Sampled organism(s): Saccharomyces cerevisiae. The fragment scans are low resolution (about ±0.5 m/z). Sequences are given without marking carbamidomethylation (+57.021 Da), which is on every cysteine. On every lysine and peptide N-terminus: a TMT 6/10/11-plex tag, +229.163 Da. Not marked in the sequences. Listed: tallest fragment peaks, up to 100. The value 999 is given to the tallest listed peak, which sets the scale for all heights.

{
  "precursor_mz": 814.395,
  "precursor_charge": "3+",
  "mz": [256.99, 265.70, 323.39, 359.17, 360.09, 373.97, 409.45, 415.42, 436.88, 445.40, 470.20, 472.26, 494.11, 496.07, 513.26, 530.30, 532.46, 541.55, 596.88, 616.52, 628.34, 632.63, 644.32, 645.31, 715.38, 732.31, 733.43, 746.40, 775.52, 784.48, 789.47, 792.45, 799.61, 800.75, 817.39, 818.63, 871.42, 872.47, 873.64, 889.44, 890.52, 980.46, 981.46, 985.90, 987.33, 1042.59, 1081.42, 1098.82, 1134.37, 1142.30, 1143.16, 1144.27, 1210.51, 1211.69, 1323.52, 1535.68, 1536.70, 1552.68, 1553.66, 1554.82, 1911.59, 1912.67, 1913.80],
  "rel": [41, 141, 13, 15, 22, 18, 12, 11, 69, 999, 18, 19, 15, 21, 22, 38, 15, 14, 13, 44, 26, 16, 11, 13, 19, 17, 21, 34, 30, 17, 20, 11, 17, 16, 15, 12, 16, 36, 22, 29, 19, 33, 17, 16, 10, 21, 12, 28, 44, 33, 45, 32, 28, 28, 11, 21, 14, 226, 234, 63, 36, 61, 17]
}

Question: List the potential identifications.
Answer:
- EICNAYTELNDPFDQRAR (near certain, 99%)

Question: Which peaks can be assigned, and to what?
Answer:
265.70 → y4²⁺
359.17 → b1
445.40 → y7²⁺
472.26 → b2
513.26 → y4-NH3
530.30 → y4
616.52 → y10²⁺
628.34 → y5-NH3
645.31 → y5
746.40 → b4
789.47 → a5
817.39 → b5
872.47 → y7-NH3
873.64 → y7-NH3+i
889.44 → y7
890.52 → y7+i
980.46 → b6
981.46 → b6+i
1098.82 → b16²⁺
1210.51 → b8
1535.68 → b11-NH3
1536.70 → b11-NH3+i
1552.68 → b11
1553.66 → b11+i

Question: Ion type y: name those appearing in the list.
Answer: y4, y5, y7 and y10.

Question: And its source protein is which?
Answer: Lysine--tRNA ligase, cytoplasmic (KRS1, P15180), residues 497 to 514.

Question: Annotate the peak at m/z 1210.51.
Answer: Ion b8 is the peak at m/z 1210.51: the first 8 residues (EICNAYTE), charge 1+.

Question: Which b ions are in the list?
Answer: b1, b2, b4, b5, b6, b8, b11 and b16.